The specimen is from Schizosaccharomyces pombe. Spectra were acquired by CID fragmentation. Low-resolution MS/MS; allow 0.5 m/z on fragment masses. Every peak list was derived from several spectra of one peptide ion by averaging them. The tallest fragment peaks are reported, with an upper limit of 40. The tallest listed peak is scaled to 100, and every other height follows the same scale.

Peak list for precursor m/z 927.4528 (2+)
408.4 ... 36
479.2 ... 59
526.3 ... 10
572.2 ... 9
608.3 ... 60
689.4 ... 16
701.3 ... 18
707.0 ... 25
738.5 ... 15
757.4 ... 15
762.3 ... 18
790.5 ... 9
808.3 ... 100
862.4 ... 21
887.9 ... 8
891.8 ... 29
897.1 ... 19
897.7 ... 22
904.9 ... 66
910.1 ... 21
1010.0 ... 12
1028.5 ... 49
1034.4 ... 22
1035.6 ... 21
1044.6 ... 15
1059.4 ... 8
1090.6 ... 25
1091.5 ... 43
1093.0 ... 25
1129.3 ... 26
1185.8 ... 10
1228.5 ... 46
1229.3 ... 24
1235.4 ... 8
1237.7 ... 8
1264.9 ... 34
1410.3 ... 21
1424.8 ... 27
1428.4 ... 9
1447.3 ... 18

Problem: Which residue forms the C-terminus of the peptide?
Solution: Lysine, i.e. K.

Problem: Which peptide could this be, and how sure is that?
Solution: GTGTLC[Carbamidomethyl]ETLLTVEAC[Carbamidomethyl]TK
Confidence: confident, 99%

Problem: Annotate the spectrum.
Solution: 808.3 = y7 | 608.3 = y5 | 479.2 = y4 | 1028.5 = b10-H2O | 1228.5 = b12-H2O | 408.4 = y3 | 1264.9 = y11 | 1424.8 = y12 | 1229.3 = b12-H2O iso1 | 1034.4 = y9 | 701.3 = b7-H2O | 689.4 = y6-H2O | 790.5 = y7-H2O | 572.2 = b6-H2O

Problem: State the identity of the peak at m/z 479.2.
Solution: Ion y4 is the peak at m/z 479.2: the last 4 residues (ACTK), charge 1+.

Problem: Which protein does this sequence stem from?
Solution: DNA polymerase epsilon catalytic subunit A (pol2, P87154), residues 497 to 513.